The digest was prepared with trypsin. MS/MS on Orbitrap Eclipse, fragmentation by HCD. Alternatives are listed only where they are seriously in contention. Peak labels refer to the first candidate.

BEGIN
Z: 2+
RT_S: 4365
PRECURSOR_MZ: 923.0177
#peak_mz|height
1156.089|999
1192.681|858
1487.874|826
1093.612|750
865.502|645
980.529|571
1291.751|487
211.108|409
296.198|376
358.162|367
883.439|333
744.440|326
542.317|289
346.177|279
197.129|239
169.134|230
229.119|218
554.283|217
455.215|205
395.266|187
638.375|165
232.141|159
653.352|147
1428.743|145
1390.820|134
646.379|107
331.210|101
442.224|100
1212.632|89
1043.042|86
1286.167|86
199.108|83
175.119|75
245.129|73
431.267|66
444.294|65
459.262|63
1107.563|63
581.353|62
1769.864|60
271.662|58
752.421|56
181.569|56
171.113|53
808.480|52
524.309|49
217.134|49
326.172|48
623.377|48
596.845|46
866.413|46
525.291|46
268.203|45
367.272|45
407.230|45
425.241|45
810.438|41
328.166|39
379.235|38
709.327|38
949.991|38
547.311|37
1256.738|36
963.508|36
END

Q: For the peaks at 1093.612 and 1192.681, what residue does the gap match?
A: The observed gap, 99.069, agrees with the residue mass of valine (V), 99.068.

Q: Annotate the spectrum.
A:
mz,ion
1192.681,y11
1487.874,y14
1093.612,y10
865.502,b8
980.529,b9
1291.751,y12
211.108,b2-H2O
296.198,internal-PVV
358.162,b3
744.440,y14++
197.129,internal-PV
169.134,internal-PV-CO
229.119,b2
554.283,b5
455.215,b4
395.266,internal-PVVV
638.375,y6
232.141,y2
653.352,b6
1390.820,y13
646.379,y12++
331.210,y3
175.119,y1
444.294,y4
581.353,y5
752.421,b7
808.480,y7
326.172,internal-VEP
623.377,internal-PVVVID
596.845,y11++
425.241,internal-VEPV
547.311,y10++
963.508,y9-NH3

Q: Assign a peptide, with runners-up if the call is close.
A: [+42.0106]-SVEPVVVIDGK[+42.0106]GHLVGR
Match confidence: 99%